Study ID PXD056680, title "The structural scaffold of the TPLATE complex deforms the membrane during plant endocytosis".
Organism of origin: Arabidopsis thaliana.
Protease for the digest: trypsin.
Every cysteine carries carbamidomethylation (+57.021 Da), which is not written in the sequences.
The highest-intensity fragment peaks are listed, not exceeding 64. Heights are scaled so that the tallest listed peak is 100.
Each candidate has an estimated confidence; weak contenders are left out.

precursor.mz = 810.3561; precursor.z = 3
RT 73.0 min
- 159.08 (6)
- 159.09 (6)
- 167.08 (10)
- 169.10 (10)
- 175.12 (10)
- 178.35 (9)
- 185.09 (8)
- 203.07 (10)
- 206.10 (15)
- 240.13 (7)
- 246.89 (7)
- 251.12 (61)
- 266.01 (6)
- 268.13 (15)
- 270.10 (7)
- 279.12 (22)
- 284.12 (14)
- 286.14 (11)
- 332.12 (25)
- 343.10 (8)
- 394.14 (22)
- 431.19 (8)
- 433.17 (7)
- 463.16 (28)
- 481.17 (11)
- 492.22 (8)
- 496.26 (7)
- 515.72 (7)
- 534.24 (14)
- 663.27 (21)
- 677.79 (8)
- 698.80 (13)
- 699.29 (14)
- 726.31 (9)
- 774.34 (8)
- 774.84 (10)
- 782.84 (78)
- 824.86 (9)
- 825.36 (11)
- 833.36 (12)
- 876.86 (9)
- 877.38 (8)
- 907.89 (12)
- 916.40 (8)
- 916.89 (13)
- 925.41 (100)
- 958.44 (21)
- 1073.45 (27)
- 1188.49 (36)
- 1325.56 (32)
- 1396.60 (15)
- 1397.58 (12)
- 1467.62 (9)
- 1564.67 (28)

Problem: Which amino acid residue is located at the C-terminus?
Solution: Residue: arginine (R).

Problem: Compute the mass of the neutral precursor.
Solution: That works out to 2428.046 Da: (m/z − 1.00728) × 3.

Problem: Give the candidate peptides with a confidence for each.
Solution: {"MFDSVPSTPAAHDDFSNNSFSR": "99%"}

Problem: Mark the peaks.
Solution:
y17++	925.41
y14++	782.84
a2+	251.12
y10+	1188.49
y11+	1325.56
y14+	1564.67
b4-H2O+	463.16
y9+	1073.45
b3+	394.14
b2+	279.12
y11++	663.27
y8+	958.44
y12+	1396.60
int. PST-H2O	268.13
y17-NH3++	916.89
y12++	698.80
y15++	833.36
y15-NH3++ iso1	825.36
b4+	481.17
int. PST	286.14
int. PS-H2O	167.08
y1+	175.12
int. DS	203.07
int. PA	169.10
y13+	1467.62
y15-NH3++	824.86
int. PAAHD	492.22
y17-H2O++	916.40
int. PS	185.09
int. PAA	240.13

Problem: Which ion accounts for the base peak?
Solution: For m/z 925.41, the assignment is y17++: the last 17 residues (PSTPAAHDDFSNNSFSR), charge 2+.

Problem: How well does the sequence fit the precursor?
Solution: That is an error of +3.1 ppm, since the calculated m/z is 810.3536.